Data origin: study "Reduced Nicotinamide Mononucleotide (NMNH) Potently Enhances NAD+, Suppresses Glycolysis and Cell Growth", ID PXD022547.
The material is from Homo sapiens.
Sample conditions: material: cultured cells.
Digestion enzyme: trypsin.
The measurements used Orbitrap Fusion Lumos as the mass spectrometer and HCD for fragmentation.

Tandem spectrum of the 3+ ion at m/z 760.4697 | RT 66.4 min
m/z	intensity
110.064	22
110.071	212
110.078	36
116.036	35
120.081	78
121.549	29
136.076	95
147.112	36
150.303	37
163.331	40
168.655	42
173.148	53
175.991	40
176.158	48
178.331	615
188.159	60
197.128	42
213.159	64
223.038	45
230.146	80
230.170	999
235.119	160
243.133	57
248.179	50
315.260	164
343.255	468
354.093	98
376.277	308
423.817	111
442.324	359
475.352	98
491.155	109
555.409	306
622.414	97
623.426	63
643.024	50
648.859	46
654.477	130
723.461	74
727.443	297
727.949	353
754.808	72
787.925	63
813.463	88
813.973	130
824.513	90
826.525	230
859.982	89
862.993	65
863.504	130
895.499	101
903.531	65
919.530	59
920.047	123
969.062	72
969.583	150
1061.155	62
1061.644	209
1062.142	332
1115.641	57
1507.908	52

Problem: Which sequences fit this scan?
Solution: [TMT6plex]-LVLVGDGGTGK[TMT6plex]TTFVK[TMT6plex] (very high, 99%)

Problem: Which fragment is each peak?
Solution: tag ion at 230.170, b1 at 343.255, b2 at 442.324, y10(2+) M+1 at 727.949, y1 at 376.277, b3 at 555.409, y10(2+) at 727.443, b6 at 826.525, a1 at 315.260, b4 at 654.477, y3 at 622.414, y5 at 824.513, y12(2+) at 813.463, imm. F at 120.081, y4 at 723.461